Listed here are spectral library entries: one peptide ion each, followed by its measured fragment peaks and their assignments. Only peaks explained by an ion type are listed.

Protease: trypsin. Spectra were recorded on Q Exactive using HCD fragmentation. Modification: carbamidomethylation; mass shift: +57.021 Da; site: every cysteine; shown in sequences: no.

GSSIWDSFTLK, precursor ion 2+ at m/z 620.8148
	86.0967(1.00) <immonium L/I>
	117.0665(0.06) <a2>
	120.0812(0.25) <immonium F>
	129.1026(0.11) <y1-H2O>
	130.0868(0.07) <y1-NH3>
	145.0614(0.08) <b2>
	147.1133(0.16) <y1>
	159.0921(0.21) <immonium W>
	173.1291(0.43) <int SI-CO>
	185.0562(0.12) <int DS-H2O>
	201.1242(0.08) <int SI>
	203.0668(0.12) <int DS>
	214.0829(0.44) <b3-H2O>
	232.0935(0.12) <b3>
	260.1978(0.11) <y2>
	327.1677(0.14) <b4-H2O>
	361.2452(0.16) <y3>
	440.2176(0.10) <y7-NH3++>
	508.3163(0.06) <y4>
	595.3472(0.28) <y5>
	710.3735(0.36) <y6>
	896.4545(0.83) <y7>
Certainty: confident

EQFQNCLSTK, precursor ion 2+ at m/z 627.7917
	101.0713(0.17) <immonium Q>
	102.0552(0.27) <a1>
	120.0814(1.00) <immonium F>
	129.1029(0.36) <y1-H2O>
	147.1131(0.27) <y1>
	240.0984(0.77) <b2-H2O>
	248.1612(0.20) <y2>
	258.1093(0.26) <b2>
	275.0808(0.12) <int NC>
	276.1347(0.24) <int QF>
	335.1917(0.50) <y3>
	387.1677(0.18) <b3-H2O>
	448.2757(0.13) <y4>
	499.2429(0.12) <y8++>
	590.3035(0.12) <y5-H2O>
	608.3104(0.24) <y5>
	705.3311(0.10) <y6-NH3>
	722.3534(0.57) <y6>
	833.3792(0.26) <y7-NH3>
	850.4087(0.26) <y7>
	997.4727(0.31) <y8>
Certainty: confident

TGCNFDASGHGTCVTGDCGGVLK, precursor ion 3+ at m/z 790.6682
	260.1988(0.35) <y2>
	275.0832(0.46) <int CN>
	319.1089(0.33) <b3>
	416.1285(0.23) <b4-NH3>
	433.1527(0.14) <b4>
	473.3093(0.16) <y5>
	633.3435(0.60) <y6>
	730.8353(0.19) <y14++>
	731.3428(0.20) <y7-NH3>
	802.8643(0.16) <y16++>
	805.3915(0.59) <y8>
	838.3835(0.26) <y17++>
	886.8981(0.16) <y18-H2O++>
	887.3834(0.18) <y18-NH3++>
	895.8935(0.55) <y18++>
	906.4357(1.00) <y9>
	960.4202(0.16) <y19-H2O++>
	969.4304(0.30) <y19++>
	1005.5092(0.29) <y10>
	1026.4492(0.34) <y20++>
	1165.5397(0.24) <y11>
	1323.6104(0.57) <y13>
Certainty: confident